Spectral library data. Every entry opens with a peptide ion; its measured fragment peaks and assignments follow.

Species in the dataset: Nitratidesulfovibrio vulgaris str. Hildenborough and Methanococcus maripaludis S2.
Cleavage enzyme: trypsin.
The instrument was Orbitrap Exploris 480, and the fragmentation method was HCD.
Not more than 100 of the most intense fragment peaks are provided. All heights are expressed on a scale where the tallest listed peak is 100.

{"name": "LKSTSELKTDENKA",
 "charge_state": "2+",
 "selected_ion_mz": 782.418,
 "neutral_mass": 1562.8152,
 "mz_values": [129.103, 130.087, 147.114, 150.782, 218.152, 242.188, 243.146, 258.148, 267.348, 276.159, 312.139, 315.167, 329.220, 332.195, 338.740, 345.179, 411.155, 443.226, 460.279, 461.236, 518.250, 587.776, 610.346, 612.317, 646.341, 653.319, 653.809, 661.830, 677.317, 681.354, 716.864, 725.878, 729.387, 737.895, 739.387, 746.893, 759.421, 760.399, 764.395, 765.389, 772.891, 773.409, 773.906, 805.412, 887.527, 918.495, 958.466, 988.546, 1103.568, 1104.540, 1134.577, 1174.541, 1232.650, 1233.601, 1235.621, 1236.646, 1287.632, 1288.648, 1305.635, 1322.655, 1346.694, 1416.708],
 "intensity_values": [100.00, 3.43, 9.04, 3.71, 11.47, 28.34, 3.85, 5.05, 3.93, 9.49, 3.95, 3.68, 5.89, 10.74, 4.19, 3.79, 3.80, 6.40, 10.47, 5.95, 4.95, 7.86, 4.06, 5.01, 9.07, 5.01, 4.90, 29.63, 14.21, 6.23, 4.27, 24.73, 7.46, 44.15, 7.75, 5.22, 7.31, 4.76, 15.67, 8.61, 5.07, 30.62, 38.41, 14.38, 10.60, 10.54, 4.57, 4.84, 17.71, 12.20, 10.04, 12.74, 7.41, 18.35, 14.19, 4.84, 8.26, 9.56, 8.77, 52.64, 10.34, 6.61],
 "annotation": ["", "", "", "", "y2", "b2", "NK internal", "", "", "", "", "y3-NH3", "b3", "y3", "", "KTD internal", "", "y4-H2O", "", "y4", "", "", "", "", "b6", "y12-NH3++", "", "y12++", "y6", "", "y13-H2O++", "y13++", "b13-NH3++", "b13++", "", "", "b7", "", "", "", "", "precursor-H2O++", "precursor-NH3++", "y7", "b8", "y8", "", "", "", "", "y10", "", "b11", "", "y11", "", "", "", "y12-NH3", "y12", "b12", ""]}
Reliability: 0.99

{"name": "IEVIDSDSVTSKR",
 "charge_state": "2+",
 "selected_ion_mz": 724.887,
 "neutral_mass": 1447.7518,
 "mz_values": [102.056, 110.071, 110.502, 120.081, 123.067, 129.102, 130.086, 134.063, 134.075, 136.076, 147.113, 175.119, 183.114, 185.165, 201.124, 213.160, 215.139, 229.119, 243.134, 276.169, 294.184, 297.181, 298.142, 303.214, 324.195, 328.188, 341.220, 342.203, 390.245, 411.228, 427.292, 431.181, 440.228, 451.133, 452.253, 455.288, 457.229, 460.252, 491.294, 496.247, 497.744, 526.262, 539.259, 545.280, 554.286, 567.287, 570.316, 590.366, 594.813, 595.305, 603.821, 617.310, 621.254, 631.820, 659.335, 660.382, 668.343, 677.396, 680.361, 687.346, 697.343, 703.349, 703.690, 706.870, 707.354, 715.883, 716.367, 719.021, 722.302, 772.376, 792.423, 808.448, 827.381, 859.415, 861.451, 879.455, 885.366, 922.441, 956.494, 976.482, 977.466, 990.506, 994.482, 998.451, 1022.470, 1033.520, 1048.509, 1052.544, 1089.559, 1105.524, 1106.547, 1107.566, 1165.613, 1188.650, 1206.635, 1220.457, 1262.656, 1317.661, 1335.690, 1336.665],
 "intensity_values": [1.38, 1.47, 3.29, 1.68, 1.94, 14.65, 2.19, 1.09, 1.50, 1.04, 2.63, 8.56, 1.10, 10.06, 4.64, 4.59, 24.68, 6.06, 87.99, 2.39, 1.22, 1.28, 1.65, 1.63, 1.47, 4.55, 3.25, 47.22, 4.34, 1.13, 3.12, 1.31, 4.23, 1.13, 1.17, 2.92, 2.47, 1.74, 9.48, 1.08, 7.80, 1.26, 22.51, 2.02, 18.88, 1.64, 2.68, 3.31, 1.73, 1.02, 39.04, 3.24, 1.09, 2.79, 5.99, 1.25, 19.02, 18.76, 2.06, 1.18, 14.06, 2.32, 2.20, 1.94, 3.03, 5.53, 2.76, 1.99, 3.95, 2.24, 12.92, 1.15, 1.26, 1.30, 1.45, 40.99, 6.00, 1.15, 2.23, 3.59, 2.96, 1.06, 100.00, 1.46, 1.13, 1.04, 1.08, 1.28, 2.55, 1.98, 1.08, 68.21, 1.04, 1.40, 39.60, 1.28, 1.01, 1.17, 4.95, 2.06],
 "annotation": ["immonium E", "", "", "", "", "", "", "", "", "", "", "y1", "VT-H2O internal", "VI-CO internal", "VT internal", "VI internal", "a2", "EV internal", "b2", "", "", "", "", "y2", "b3-H2O", "VID internal", "", "b3", "y3", "", "a4", "IDSD internal", "y8++", "", "", "b4", "EVID internal", "", "y4", "", "y9++", "", "", "y10-H2O++", "y10++", "", "b5", "y5", "y11-H2O++", "y11-NH3++", "y11++", "", "", "", "y12-H2O++", "", "y12++", "y6", "", "", "", "", "", "", "", "precursor-H2O++", "precursor-NH3++", "", "", "b7", "y7", "", "", "", "y8-H2O", "y8", "", "", "", "", "", "", "y9", "", "", "", "", "", "y10-H2O", "", "", "y10", "", "", "y11", "", "", "y12-H2O", "", ""]}
Reliability: 0.99

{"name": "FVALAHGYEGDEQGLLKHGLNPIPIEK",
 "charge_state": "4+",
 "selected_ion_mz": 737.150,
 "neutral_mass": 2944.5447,
 "mz_values": [101.071, 102.055, 110.072, 120.081, 129.103, 136.076, 147.113, 155.082, 173.092, 175.120, 183.077, 183.150, 185.165, 201.088, 211.145, 213.161, 219.150, 247.145, 258.146, 276.157, 312.120, 318.183, 327.205, 330.131, 332.199, 340.188, 393.227, 486.294, 508.780, 547.326, 559.325, 566.295, 573.779, 593.791, 602.801, 630.799, 631.812, 679.920, 681.348, 682.845, 683.091, 687.345, 687.593, 696.436, 702.843, 703.356, 705.109, 705.355, 705.600, 711.849, 720.356, 728.365, 728.611, 728.858, 732.864, 733.114, 742.359, 750.720, 762.880, 764.967, 787.401, 788.055, 798.400, 810.487, 815.433, 815.755, 820.483, 820.978, 828.994, 830.109, 830.429, 839.443, 871.937, 873.115, 877.137, 894.492, 894.806, 900.482, 914.405, 916.127, 925.120, 928.475, 933.504, 936.452, 939.809, 979.547, 980.026, 980.563, 1002.503, 1039.001, 1107.568, 1117.634, 1125.591, 1126.079, 1145.546, 1146.546, 1154.117, 1154.604, 1160.543, 1289.586],
 "intensity_values": [2.84, 6.98, 4.15, 36.44, 12.36, 3.07, 4.06, 2.50, 7.24, 4.65, 4.41, 3.27, 3.32, 4.59, 2.45, 3.62, 43.99, 15.12, 4.61, 5.15, 2.82, 6.59, 2.99, 2.71, 2.79, 4.16, 3.69, 34.64, 25.49, 2.43, 5.19, 2.56, 4.98, 4.09, 4.17, 3.43, 10.60, 4.04, 11.47, 4.39, 5.42, 2.64, 4.15, 7.77, 2.59, 2.78, 9.73, 11.10, 5.63, 3.65, 4.13, 6.55, 10.33, 10.08, 76.49, 100.00, 2.57, 2.54, 19.12, 13.00, 15.30, 5.87, 15.35, 3.45, 8.11, 10.07, 3.19, 4.91, 2.69, 10.36, 14.45, 5.25, 14.45, 12.80, 5.18, 4.02, 6.38, 25.21, 5.62, 16.21, 2.61, 2.58, 5.67, 5.95, 2.91, 3.09, 4.04, 5.54, 3.77, 2.45, 5.59, 6.03, 2.70, 3.51, 3.09, 9.51, 5.49, 8.27, 5.01, 3.25],
 "annotation": ["immonium Q", "immonium E", "immonium H", "immonium F", "y1-H2O", "immonium Y", "y1", "", "", "", "", "", "", "", "", "", "a2", "b2", "y2-H2O", "y2", "", "b3", "", "", "", "PIE internal", "ALAH internal", "y4", "", "", "y10++", "", "", "", "", "", "", "y12++", "", "", "", "", "", "y6", "", "", "", "", "", "", "", "", "", "", "", "", "", "b21+++", "", "y14++", "", "", "", "y7", "y22+++", "", "y15-NH3++", "y15-NH3++ isotope", "y15++", "", "", "", "", "", "", "", "", "y25+++", "", "", "", "", "y26+++", "", "", "y18++", "", "", "", "", "", "y10", "b21++", "", "", "", "y21++", "", "b11", "b12"]}
Reliability: 0.99